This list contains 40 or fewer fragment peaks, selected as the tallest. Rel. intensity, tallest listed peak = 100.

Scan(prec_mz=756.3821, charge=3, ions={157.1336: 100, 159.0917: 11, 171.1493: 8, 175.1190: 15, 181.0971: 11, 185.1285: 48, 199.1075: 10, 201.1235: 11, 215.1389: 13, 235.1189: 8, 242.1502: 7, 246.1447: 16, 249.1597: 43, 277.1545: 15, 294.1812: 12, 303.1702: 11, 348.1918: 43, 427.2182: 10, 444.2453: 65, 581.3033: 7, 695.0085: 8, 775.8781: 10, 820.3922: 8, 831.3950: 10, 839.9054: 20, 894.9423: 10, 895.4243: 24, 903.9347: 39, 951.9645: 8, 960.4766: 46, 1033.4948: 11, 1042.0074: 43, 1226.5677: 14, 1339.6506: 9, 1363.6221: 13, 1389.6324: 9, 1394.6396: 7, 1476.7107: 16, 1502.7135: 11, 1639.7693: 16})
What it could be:
#1 ALYLQQRPEDETELHPTLN 99%
Elemental formula: C99H155N27O34
Calculated monoisotopic mass: 2266.1230 Da
Bonds covered: 9 of 18
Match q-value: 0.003
Protein: Serine-protein kinase ATM (ATM, Q13315)
Position in protein: 2967-2985
Organism: Homo sapiens
Peptide ends: one end was not made by the enzyme
Assigned peaks:
157.1336  a(2)
181.0971  int. PT-H2O
185.1285  b(2)
199.1075  int. PT
215.1389  int. TL
235.1189  int. HP
242.1502  int. LQ
246.1447  y(2)
249.1597  int. LY-CO
277.1545  int. LY
348.1918  b(3)
427.2182  y(4)-NH3
444.2453  y(4)
581.3033  y(5)
695.0085  y(17)^3+
775.8781  y(13)^2+
831.3950  y(14)-NH3^2+
839.9054  y(14)^2+
895.4243  y(15)-NH3^2+
903.9347  y(15)^2+
951.9645  b(16)-H2O^2+
960.4766  y(16)^2+
1033.4948  y(17)-NH3^2+
1042.0074  y(17)^2+
1394.6396  y(12)

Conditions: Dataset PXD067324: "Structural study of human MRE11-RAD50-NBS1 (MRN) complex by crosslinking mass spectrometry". Sampled organism(s): Homo sapiens. Sample conditions: material: purified recombinant MRN complex with ATM and DNA; strain: Expi293F (expression host); treatment: BS3 crosslinking with 80 bp dsDNA, ATP and ATM; extract: in-gel trypsin digest. The proteins underwent trypsin digestion. Tandem mass spectra were obtained on Orbitrap Exploris 480. Fragments with a clear isotope pattern were recalculated as singly charged ions.